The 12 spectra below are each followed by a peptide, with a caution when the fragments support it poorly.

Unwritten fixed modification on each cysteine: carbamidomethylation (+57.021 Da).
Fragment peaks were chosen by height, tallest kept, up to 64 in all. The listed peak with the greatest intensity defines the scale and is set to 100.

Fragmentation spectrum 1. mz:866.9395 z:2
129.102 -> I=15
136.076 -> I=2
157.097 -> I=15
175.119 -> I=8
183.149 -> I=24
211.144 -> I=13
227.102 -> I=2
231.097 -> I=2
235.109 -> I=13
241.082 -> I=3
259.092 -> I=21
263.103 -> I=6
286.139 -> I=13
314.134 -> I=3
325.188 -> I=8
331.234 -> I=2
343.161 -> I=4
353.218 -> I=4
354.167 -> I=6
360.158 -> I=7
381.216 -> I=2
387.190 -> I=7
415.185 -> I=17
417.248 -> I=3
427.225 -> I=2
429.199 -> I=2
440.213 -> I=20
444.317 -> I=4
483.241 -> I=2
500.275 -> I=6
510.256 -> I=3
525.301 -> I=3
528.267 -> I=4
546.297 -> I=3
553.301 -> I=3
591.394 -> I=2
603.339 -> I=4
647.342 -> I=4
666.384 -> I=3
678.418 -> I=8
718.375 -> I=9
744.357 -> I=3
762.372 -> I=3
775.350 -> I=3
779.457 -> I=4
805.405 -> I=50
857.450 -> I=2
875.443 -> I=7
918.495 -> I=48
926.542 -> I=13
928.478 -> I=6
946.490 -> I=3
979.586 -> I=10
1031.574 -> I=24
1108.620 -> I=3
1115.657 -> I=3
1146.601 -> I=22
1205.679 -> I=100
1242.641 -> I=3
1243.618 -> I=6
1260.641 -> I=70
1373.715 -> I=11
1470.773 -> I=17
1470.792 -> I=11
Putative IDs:
1) DFPINDLLSATELER, probability 0.99
Peak assignments: 175.119: y1 | 183.149: int PI-28 | 211.144: int PI | 231.097: int TE | 235.109: a2 | 263.103: b2 | 325.188: int PIN | 343.161: int IND | 360.158: b3 | 417.248: y3 | 440.213: int PIND | 546.297: y4 | 553.301: int PINDL | 647.342: y5 | 666.384: int PINDLL | 718.375: y6 | 805.405: y7 | 918.495: y8 | 928.478: b8 | 1031.574: y9 | 1146.601: y10 | 1242.641: y11-18 | 1243.618: y11-17 | 1260.641: y11 | 1373.715: y12 | 1470.773: y13

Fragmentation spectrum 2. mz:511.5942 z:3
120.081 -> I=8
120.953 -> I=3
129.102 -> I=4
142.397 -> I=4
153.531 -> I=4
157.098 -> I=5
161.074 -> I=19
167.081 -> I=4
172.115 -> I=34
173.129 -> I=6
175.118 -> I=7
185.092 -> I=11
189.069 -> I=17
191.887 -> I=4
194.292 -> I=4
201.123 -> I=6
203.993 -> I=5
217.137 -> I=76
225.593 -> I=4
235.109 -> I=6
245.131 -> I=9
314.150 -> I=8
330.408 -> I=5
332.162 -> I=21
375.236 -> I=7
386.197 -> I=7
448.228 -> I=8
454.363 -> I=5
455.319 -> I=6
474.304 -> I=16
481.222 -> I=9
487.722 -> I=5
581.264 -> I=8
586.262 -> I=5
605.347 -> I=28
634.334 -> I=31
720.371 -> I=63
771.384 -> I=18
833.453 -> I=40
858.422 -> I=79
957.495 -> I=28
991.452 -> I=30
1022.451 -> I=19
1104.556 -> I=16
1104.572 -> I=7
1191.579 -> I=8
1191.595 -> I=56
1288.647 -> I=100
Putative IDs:
1) MLPSFVSHSVWSR, probability 0.99
Peak assignments: 120.081: imm. F | 157.098: int PS-28 | 167.081: int PS-18 | 175.118: y1 | 185.092: int PS | 217.137: a2 | 235.109: int SF | 245.131: b2 | 314.150: int PSF-18 | 332.162: int PSF | 386.197: y6^2+ | 448.228: y3 | 634.334: y5 | 771.384: y6 | 858.422: y7 | 957.495: y8 | 1104.556: y9 | 1191.595: y10 | 1288.647: y11

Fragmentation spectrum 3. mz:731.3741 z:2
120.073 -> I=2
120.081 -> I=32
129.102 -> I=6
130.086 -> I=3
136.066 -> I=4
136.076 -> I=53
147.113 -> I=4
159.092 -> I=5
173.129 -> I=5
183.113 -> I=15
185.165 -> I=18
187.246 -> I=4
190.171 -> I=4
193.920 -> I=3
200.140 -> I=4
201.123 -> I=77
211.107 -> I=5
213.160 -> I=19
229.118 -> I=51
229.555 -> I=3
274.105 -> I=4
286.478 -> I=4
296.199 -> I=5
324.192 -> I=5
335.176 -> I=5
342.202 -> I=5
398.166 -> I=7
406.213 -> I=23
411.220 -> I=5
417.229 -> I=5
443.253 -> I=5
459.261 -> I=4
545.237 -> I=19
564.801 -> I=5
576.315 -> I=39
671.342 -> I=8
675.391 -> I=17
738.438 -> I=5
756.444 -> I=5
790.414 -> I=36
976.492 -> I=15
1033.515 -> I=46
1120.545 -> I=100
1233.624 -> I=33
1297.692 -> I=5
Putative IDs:
1) EVISGWDVGIAGMK, probability 0.99
Peak assignments: 129.102: y1-18 | 130.086: y1-17 | 147.113: y1 | 159.092: imm. W | 185.165: int VI-28 | 201.123: a2 | 211.107: b2-18 | 213.160: int VI | 229.118: b2 | 324.192: b3-18 | 335.176: y3 | 342.202: b3 | 406.213: y4 | 411.220: b4-18 | 576.315: y6 | 675.391: y7 | 790.414: y8 | 976.492: y9 | 1033.515: y10 | 1120.545: y11 | 1233.624: y12

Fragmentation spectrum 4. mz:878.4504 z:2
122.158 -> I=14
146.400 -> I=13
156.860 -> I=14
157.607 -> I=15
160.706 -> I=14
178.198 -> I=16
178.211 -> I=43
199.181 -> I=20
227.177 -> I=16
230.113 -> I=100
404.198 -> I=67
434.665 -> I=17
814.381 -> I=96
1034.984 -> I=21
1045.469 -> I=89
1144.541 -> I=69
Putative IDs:
1) LIATNVVGSSPPSEPCK, probability 0.90
Peak assignments: 199.181: a2 | 227.177: b2 | 404.198: y3 | 814.381: y7 | 1045.469: y10 | 1144.541: y11

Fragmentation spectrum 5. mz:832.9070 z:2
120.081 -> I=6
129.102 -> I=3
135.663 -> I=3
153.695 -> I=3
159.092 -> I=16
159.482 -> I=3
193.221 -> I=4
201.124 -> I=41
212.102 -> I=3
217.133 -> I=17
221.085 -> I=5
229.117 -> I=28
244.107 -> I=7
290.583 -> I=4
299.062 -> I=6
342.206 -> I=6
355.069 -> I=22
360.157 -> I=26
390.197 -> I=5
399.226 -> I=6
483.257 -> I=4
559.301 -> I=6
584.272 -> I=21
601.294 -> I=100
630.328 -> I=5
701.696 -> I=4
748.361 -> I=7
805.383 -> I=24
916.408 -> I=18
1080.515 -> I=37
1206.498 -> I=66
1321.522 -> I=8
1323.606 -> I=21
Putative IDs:
1) DIIGWFQGFPNNEK, probability 0.99
Peak assignments: 120.081: imm. F | 129.102: y1-18 | 159.092: imm. W | 201.124: a2 | 212.102: int PN | 229.117: b2 | 244.107: int GW | 342.206: b3 | 390.197: y3 | 399.226: b4 | 584.272: y5-17 | 601.294: y5 | 748.361: y6 | 805.383: y7 | 916.408: y8-17 | 1080.515: y9 | 1323.606: y11

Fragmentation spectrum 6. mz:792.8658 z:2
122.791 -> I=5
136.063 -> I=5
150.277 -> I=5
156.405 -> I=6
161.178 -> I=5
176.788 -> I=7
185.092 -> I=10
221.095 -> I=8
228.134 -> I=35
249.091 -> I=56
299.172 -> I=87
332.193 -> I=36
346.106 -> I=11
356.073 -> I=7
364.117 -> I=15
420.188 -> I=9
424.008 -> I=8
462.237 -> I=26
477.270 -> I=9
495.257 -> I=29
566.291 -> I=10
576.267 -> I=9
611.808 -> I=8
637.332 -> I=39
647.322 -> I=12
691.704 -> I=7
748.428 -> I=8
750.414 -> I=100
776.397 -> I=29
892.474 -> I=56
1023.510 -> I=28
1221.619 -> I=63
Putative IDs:
1) M(ox)TDPTMGSSALTQTK, probability 0.90
Peak assignments: 185.092: b2-64 | 221.095: a2 | 249.091: b2 | 346.106: b3-18 | 364.117: b3 | 477.270: y4 | 748.428: y7 | 892.474: y9 | 1023.510: y10 | 1221.619: y12

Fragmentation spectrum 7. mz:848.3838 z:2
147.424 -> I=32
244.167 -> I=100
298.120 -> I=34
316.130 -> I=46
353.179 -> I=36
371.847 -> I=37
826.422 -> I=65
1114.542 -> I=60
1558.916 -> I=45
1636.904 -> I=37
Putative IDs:
1) EWLDM(ox)AESVLM(ox)DPK, probability 0.60
2) anything else, probability 0.40
Peak assignments: 244.167: y2 | 298.120: b2-18 | 316.130: b2

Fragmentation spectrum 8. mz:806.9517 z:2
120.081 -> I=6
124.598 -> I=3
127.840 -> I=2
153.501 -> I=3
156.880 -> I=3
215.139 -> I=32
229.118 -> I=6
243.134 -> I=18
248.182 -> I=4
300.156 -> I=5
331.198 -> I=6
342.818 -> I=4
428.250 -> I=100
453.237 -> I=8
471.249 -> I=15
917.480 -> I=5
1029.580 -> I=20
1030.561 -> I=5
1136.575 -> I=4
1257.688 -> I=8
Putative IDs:
1) EIIDIINNLFPPSK, probability 0.90
Peak assignments: 120.081: imm. F | 215.139: a2 | 229.118: int ID | 243.134: b2 | 331.198: y3 | 428.250: y4 | 453.237: b4-18 | 471.249: b4 | 1029.580: y9 | 1257.688: y11

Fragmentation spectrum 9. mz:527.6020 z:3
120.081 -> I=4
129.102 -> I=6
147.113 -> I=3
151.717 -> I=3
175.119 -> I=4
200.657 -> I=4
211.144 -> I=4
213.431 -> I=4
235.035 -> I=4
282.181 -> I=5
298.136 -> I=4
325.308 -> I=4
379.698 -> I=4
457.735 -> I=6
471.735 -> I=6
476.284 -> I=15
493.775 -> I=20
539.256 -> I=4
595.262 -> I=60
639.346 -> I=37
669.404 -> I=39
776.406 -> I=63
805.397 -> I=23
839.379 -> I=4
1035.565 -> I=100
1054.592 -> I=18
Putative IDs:
1) REGHDPLHYTISR, probability 0.90
Peak assignments: 175.119: y1 | 211.144: int PL | 298.136: b5^2+ | 379.698: y6-18^2+ | 471.735: b8^2+ | 476.284: y4 | 493.775: y8^2+ | 595.262: b5 | 639.346: y5 | 776.406: y6 | 805.397: b7

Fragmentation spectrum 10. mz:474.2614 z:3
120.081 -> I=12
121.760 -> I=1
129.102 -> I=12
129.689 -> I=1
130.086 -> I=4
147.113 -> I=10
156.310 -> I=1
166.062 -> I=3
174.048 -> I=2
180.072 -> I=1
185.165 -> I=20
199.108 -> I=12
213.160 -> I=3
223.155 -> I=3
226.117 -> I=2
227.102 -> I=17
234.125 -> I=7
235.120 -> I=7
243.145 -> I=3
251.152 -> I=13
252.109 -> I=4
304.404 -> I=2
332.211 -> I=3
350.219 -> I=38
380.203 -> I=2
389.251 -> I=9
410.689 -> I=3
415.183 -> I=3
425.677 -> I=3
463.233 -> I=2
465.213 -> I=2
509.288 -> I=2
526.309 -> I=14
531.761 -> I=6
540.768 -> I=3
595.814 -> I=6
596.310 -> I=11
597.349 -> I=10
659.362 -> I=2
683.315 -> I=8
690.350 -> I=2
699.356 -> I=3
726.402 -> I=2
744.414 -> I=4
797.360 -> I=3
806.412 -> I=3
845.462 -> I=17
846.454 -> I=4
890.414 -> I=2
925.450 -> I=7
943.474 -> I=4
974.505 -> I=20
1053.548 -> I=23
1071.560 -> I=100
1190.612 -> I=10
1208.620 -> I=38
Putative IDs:
1) VLHPETFAHNKK, probability 0.99
Peak assignments: 120.081: imm. F | 129.102: y1-18 | 130.086: y1-17 | 147.113: y1 | 185.165: a2 | 199.108: int PE-28 | 213.160: b2 | 223.155: int LH-28 | 227.102: int PE | 235.120: int HP | 243.145: int NK | 251.152: int LH | 252.109: int HN | 332.211: b3-18 | 350.219: b3 | 380.203: int HNK | 389.251: y3 | 465.213: int HPET | 509.288: y4-17 | 526.309: y4 | 597.349: y5 | 683.315: int PETFAH | 744.414: y6 | 806.412: b7-18 | 845.462: y7 | 974.505: y8 | 1053.548: y9-18 | 1071.560: y9 | 1190.612: y10-18 | 1208.620: y10

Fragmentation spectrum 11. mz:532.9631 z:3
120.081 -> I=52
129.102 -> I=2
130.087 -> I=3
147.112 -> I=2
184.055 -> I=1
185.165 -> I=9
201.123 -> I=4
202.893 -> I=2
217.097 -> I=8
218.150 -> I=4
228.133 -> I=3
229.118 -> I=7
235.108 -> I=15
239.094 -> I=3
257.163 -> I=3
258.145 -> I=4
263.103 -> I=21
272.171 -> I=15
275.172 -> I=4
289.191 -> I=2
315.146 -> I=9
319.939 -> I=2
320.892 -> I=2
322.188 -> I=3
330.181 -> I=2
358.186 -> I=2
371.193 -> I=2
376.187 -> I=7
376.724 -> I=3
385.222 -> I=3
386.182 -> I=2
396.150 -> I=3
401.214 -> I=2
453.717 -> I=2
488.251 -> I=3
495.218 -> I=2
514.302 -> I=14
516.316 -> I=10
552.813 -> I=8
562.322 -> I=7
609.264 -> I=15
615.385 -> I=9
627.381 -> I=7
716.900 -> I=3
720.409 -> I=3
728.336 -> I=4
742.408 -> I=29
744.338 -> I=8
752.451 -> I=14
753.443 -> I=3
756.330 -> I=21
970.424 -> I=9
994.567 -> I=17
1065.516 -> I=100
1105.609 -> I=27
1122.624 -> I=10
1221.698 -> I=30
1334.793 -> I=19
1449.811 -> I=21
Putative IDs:
1) FDLVQELHVLQQK, probability 0.99
Peak assignments: 120.081: imm. F | 129.102: y1-18 | 130.087: y1-17 | 147.112: y1 | 201.123: int DL-28 | 228.133: int VQ | 229.118: int DL | 235.108: a2 | 257.163: y2-18 | 258.145: y2-17 | 263.103: b2 | 275.172: y2 | 371.193: int QEL | 376.187: b3 | 376.724: y6^2+ | 385.222: y3-18 | 516.316: y4 | 552.813: y9-18^2+ | 615.385: y5 | 716.900: y12-17^2+ | 752.451: y6 | 994.567: y8 | 1105.609: y9-17 | 1122.624: y9 | 1221.698: y10 | 1334.793: y11 | 1449.811: y12

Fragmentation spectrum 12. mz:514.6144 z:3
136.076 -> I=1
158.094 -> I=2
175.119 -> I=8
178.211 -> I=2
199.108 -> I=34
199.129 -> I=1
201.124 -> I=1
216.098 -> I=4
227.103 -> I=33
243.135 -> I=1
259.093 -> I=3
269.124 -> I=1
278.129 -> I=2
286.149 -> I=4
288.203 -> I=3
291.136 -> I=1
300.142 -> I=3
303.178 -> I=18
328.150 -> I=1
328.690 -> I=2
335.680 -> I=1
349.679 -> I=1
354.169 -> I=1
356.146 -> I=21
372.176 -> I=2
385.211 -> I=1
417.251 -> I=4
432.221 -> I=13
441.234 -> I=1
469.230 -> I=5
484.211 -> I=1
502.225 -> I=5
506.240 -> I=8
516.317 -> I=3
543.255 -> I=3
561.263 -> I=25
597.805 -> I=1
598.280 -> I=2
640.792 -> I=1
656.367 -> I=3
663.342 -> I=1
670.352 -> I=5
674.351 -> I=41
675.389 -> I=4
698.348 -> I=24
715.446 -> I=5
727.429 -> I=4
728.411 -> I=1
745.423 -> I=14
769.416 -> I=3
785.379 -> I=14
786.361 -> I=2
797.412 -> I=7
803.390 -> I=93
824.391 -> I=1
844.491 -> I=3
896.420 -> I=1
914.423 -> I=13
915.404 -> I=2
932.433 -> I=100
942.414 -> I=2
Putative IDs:
1) ERDTPVVAGTVEIR, probability 0.99
Peak assignments: 158.094: y1-17 | 175.119: y1 | 269.124: b2-17 | 286.149: b2 | 288.203: y2 | 291.136: b5-18^2+ | 300.142: b5^2+ | 328.690: y6-18^2+ | 349.679: b6^2+ | 417.251: y3 | 484.211: b4-18 | 502.225: b4 | 516.317: y4 | 656.367: y6-18 | 670.352: a6 | 698.348: b6 | 745.423: y7 | 797.412: b7 | 844.491: y8

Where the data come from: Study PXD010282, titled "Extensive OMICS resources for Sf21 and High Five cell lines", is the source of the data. The study's record names Spodoptera frugiperda and Trichoplusia ni. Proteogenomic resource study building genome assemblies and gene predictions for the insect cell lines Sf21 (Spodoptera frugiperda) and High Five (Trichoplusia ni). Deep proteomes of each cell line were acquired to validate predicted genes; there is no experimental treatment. Proteins were proteolysed with trypsin. Charge deconvolution was applied to those fragments whose charge was readable.